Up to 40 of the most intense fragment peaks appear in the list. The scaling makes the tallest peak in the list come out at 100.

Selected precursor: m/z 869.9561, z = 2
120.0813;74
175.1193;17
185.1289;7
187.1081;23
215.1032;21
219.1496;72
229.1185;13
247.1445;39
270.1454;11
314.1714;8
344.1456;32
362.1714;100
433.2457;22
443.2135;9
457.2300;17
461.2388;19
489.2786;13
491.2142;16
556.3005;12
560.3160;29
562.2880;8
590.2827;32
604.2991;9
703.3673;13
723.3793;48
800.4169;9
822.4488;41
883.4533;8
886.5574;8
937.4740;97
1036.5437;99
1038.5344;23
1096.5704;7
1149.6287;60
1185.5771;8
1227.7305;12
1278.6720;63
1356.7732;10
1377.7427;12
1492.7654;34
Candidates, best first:
1. FVDVEIVDVYANSLR - near certain, 99%
Modifications: none
Chemical formula: C79H123N19O25
Matched intensity: 88%
Bonds covered: 11 of 14
From protein: tRNA-2-methylthio-N(6)-dimethylallyladenosine synthase (miaB, Q7MB63)
Protein positions: 424-438
Species: Photorhabdus laumondii
Peak annotations: {"b(3)": 362.17, "y(9)": 1036.54, "y(8)": 937.47, "imm. F": 120.08, "a(2)": 219.15, "y(11)": 1278.67, "y(10)": 1149.63, "y(6)": 723.38, "y(7)": 822.45, "b(2)": 247.14, "y(13)": 1492.77, "int(DVE)": 344.15, "b(5)": 590.28, "y(5)": 560.32, "int(VD-CO)": 187.11, "a(4)": 433.25, "int(VD)": 215.10, "b(4)": 461.24, "y(1)": 175.12, "int(DVEI)": 457.23, "int(VE)": 229.12, "y(4)": 489.28, "b(6)": 703.37, "y(12)": 1377.74, "int(VDVE)": 443.21, "a(5)": 562.29, "int(VDV)": 314.17}

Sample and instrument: The sample was obtained from Photorhabdus laumondii. Protein cleavage by trypsin. MS used: Q Exactive.